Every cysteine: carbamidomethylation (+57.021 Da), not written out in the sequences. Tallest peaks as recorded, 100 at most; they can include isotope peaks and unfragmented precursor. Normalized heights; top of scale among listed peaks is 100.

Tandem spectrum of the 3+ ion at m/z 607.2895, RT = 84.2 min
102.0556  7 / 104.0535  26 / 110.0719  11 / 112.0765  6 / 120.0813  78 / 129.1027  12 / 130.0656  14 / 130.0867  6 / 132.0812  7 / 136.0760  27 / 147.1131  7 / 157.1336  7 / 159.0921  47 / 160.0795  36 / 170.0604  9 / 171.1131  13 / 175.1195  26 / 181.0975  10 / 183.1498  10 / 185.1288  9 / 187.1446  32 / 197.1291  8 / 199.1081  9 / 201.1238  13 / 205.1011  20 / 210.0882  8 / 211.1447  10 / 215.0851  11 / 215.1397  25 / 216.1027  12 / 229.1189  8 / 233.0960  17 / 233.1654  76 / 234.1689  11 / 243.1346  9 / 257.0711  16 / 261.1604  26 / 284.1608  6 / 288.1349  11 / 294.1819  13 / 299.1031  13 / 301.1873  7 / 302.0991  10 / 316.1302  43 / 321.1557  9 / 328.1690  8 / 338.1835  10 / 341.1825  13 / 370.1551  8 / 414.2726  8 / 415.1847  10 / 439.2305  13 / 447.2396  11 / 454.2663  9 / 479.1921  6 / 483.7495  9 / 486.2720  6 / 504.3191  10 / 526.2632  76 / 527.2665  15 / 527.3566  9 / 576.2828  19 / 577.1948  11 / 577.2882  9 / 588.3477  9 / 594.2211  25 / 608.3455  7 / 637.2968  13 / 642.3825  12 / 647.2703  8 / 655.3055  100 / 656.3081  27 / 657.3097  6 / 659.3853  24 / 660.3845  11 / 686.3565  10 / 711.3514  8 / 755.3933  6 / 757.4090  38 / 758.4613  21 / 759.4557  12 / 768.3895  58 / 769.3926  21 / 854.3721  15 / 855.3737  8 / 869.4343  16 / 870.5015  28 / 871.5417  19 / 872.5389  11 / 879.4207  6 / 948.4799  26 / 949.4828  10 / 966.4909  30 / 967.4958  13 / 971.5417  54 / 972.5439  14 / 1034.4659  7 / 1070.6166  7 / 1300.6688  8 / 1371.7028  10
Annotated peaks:
  175.1195 y1 +R
  338.1835 y2 +Y
  439.2305 y3 +T
  526.2632 y4 +S
  655.3055 y5 +E
  768.3895 y6 +L
  869.4343 y7 +T
  966.4909 y8 +P
  483.7495 y8++
  261.1604 b2 +FI
  447.2396 b3 +W
  576.2828 b4 +E
  854.3721 b6 +YD
  321.1557 y2-NH3
  637.2968 y5-H2O
  948.4799 y8-H2O
  1034.4659 b8-H2O
  233.1654 a2
  171.1131 int(PT-CO)
  181.0975 int(PT-H2O)
  187.1446 int(TL-CO)
  197.1291 int(TL-H2O)
  199.1081 int(PT)
  215.1397 int(TL)
  243.1346 int(LE)
  288.1349 int(WE-CO)
  316.1302 int(WE)
  479.1921 int(WEY)
  594.2211 int(WEYD)
  102.0556 imm(E)
  120.0813 imm(F)
  136.0760 imm(Y)
  159.0921 imm(W)
  234.1689 a2 isotope
  527.2665 y4 isotope
  577.2882 b4 isotope
  656.3081 y5 isotope
  657.3097 y5 2nd isotope
  769.3926 y6 isotope
  855.3737 b6 isotope
  949.4828 y8-H2O isotope
  967.4958 y8 isotope
Assignment: FIWEYDPTLESTYR
How sure: 0.99
Modifications: none | Chemical formula: C86H118N18O26 | Theoretical neutral mass: 1818.8465 Da | Bonds covered: 11 of 13 | Protein match: Ras-related and estrogen-regulated growth inhibitor (RERG, Q96A58) | Residues: 31-44 | Protein's organism: Homo sapiens | Neutral mass: 1818.847 Da | Stretches of unproven order: F1-I2, Y5-D6

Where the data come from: Sample origin: Homo sapiens. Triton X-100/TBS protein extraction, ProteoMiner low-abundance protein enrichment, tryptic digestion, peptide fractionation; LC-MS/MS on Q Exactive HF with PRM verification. Conditions of this sample: material: kidney tissue; method: LC-MS/MS, Q Exactive HF. Digest: trypsin. Acquired with HCD fragmentation.